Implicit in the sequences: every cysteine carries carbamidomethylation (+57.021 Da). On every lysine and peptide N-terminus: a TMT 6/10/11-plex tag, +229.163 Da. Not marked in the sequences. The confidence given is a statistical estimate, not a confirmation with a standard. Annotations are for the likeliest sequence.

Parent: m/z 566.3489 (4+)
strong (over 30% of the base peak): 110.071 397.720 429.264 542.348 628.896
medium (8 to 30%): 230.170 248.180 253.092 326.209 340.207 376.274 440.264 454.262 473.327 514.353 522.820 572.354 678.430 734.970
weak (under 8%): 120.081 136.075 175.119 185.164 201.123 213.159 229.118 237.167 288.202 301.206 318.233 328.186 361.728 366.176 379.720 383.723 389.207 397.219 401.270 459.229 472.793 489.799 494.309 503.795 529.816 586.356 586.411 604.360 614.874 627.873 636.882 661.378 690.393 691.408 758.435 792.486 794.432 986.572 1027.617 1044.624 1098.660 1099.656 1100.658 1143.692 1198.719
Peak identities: 397.72 b5++ | 110.07 imm(H) | 429.26 b2 | 542.35 b3 | 628.90 y10++ | 473.33 y2 | 572.35 y9++ | 454.26 b6++ | 522.82 y8++ | 340.21 b4++ | 230.17 tag ion | 253.09 internal HD | 514.35 a3 | 678.43 y11++ | 376.27 y1 | 734.97 y12++ | 185.16 internal LV-CO | 792.49 y13++ | 301.21 b1 | 503.80 b7++ | 1044.62 y8 | 794.43 b5 | 213.16 internal LV | 201.12 internal DL-CO | 328.19 internal DLV | 586.41 y3 | 401.27 a2 | 229.12 internal DL | 389.21 b5-NH3++ | 366.18 internal IHD | 1143.69 y9 | 494.31 y7++ | 237.17 y2++
Putative peptide: AQIHDLVLVGGSTRIPK
Certainty: confident
Chemical formula: C96[13C]8H178N26[15N]2O27
Calculated mass: 2261.3625 Da
Intensity explained: 78%
Backbone bonds with an ion: 13 of 16
Taxon: Homo sapiens
Residues whose order the peaks leave open: G11-R14

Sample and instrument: Protein digestion was performed with trypsin.